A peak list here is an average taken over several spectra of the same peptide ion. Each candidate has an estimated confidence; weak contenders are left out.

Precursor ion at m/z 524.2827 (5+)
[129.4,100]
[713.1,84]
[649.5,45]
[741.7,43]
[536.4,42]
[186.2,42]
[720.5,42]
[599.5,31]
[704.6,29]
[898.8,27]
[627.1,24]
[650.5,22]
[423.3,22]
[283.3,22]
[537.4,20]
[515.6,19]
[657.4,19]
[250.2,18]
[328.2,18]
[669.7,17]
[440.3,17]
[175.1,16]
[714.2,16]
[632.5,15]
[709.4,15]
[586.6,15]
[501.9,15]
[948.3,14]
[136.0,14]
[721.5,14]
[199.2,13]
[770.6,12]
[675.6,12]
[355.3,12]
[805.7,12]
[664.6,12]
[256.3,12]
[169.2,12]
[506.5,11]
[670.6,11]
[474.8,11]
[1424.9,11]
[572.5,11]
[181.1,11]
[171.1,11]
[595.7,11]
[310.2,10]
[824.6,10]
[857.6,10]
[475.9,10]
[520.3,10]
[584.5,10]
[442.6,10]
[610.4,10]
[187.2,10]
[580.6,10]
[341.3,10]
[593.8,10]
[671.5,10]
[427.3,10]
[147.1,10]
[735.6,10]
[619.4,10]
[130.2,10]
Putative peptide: LPGKPTEVGEGKPNNQNHAIIFTR (99%)
Theoretical neutral mass: 2616.3772 Da
Share of listed intensity explained: 45%
Bonds covered: 14 of 23
Stretches of unproven order: L1-K4, P5-T6, G11-K12, N14-N17, F22-T23
Peak labels: y12^2 = 713.1, y5 = 649.5, y20^3 = 741.7, y4 = 536.4, y6 = 720.5, y16^3 = 599.5, y16^2 = 898.8, y5 M+1 = 650.5, y3 = 423.3, b19^3 = 657.4, b3-H2O = 250.2, b9^2 = 440.3, y1 = 175.1, y17^3 or y5-NH3 = 632.5, y17^2 = 948.3, y6 M+1 = 721.5, y18^3 = 675.6, y14^2 = 805.7, y11^2 = 664.6, y12 = 1424.9, y7 = 857.6, y15^3 = 580.6

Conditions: The specimen is from Zea mays. For these spectra the fragmentation method was HCD. Low-resolution MS/MS; allow 0.5 m/z on fragment masses.